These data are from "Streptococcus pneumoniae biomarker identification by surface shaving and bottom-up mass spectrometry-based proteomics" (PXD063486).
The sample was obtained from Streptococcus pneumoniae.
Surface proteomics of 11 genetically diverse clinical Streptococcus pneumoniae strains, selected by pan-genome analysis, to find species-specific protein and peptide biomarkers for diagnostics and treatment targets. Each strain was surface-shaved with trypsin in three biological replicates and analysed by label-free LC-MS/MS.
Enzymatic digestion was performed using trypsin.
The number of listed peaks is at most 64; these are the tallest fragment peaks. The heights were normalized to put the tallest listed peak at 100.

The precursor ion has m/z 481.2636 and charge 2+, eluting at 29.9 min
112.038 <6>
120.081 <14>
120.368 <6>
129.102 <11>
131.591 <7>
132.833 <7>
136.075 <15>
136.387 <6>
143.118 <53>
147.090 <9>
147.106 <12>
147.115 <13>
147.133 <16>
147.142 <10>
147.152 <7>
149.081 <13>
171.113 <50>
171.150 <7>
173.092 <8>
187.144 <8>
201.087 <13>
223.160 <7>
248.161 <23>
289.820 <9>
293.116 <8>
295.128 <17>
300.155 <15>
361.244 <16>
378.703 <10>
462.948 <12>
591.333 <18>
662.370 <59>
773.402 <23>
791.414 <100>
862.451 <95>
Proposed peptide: VAEATELTK 0.99
Modifications: none
Precursor error: -0.1 ppm
Bond coverage: 7 of 8
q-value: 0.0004
Neutral mass: 960.513 Da
Residues whose order the peaks leave open: T5-E6
Annotated peaks:
129.102 → y1-H2O+
143.118 → a2+
147.115 → y1+
171.113 → b2+
173.092 → int. AT
201.087 → int. AE
248.161 → y2+
300.155 → b3+
361.244 → y3+
591.333 → y5+
662.370 → y6+
773.402 → y7-H2O+
791.414 → y7+
862.451 → y8+